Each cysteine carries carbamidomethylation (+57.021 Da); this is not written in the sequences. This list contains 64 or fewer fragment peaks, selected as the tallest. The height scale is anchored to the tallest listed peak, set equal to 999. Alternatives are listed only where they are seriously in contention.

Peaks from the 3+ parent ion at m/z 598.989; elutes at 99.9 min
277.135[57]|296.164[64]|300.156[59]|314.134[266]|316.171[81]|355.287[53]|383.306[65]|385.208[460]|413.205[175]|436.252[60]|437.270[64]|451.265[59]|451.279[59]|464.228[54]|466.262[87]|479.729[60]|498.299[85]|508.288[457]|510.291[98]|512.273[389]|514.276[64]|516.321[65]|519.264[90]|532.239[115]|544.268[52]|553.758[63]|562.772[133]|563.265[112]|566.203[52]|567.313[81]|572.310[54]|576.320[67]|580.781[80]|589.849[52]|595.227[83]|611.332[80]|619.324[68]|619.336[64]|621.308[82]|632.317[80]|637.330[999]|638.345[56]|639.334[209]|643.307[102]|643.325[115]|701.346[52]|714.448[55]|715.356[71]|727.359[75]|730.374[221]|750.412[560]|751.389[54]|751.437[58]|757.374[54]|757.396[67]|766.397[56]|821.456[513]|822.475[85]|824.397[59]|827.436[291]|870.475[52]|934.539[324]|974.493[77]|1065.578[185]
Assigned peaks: no ion series assigned
Suggested sequence: no reliable match

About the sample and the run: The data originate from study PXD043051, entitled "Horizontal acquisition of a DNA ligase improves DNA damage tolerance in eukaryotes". The sample was taken from Adineta vaga. Sample conditions: material: whole animal soluble protein extract. Protein digestion was performed with trypsin. Mass spectrometer used: timsTOF Pro.